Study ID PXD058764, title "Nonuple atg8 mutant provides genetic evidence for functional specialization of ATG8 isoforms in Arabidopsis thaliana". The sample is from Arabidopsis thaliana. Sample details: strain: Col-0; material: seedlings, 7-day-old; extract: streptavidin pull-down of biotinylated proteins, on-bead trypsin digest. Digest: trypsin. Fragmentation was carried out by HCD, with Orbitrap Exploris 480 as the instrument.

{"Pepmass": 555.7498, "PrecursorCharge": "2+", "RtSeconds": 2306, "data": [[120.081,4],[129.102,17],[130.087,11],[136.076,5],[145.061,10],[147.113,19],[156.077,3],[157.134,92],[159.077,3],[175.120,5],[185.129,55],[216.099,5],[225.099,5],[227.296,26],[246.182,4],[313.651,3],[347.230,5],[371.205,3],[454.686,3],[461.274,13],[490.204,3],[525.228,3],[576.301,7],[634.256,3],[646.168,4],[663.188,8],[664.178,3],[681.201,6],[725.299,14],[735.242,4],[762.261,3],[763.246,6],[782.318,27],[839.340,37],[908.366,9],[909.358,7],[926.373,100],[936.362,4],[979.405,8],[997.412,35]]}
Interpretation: LASGGC(+45.99)DNTVK (99%)
PTMs: methylthio (MMTS) blocking on C6; Monoisotopic mass: 1109.4845 Da; Precursor error: +0.5 ppm; Explained intensity: 82%; Organism: Arabidopsis thaliana; Residues whose order the peaks leave open: none
Peak labels: 147.113 = y_1, 246.182 = y_2, 347.230 = y_3, 461.274 = y_4, 576.301 = y_5, 725.299 = y_6, 782.318 = y_7, 839.340 = y_8, 926.373 = y_9, 997.412 = y_10, 185.129 = b_2, 129.102 = y_1-H2O, 130.087 = y_1-NH3, 908.366 = y_9-H2O, 454.686 = y_9-H2O++, 979.405 = y_10-H2O, 490.204 = y_10-H2O++, 157.134 = a_2, 145.061 = int. SG, 159.077 = int. AS, 216.099 = int. NT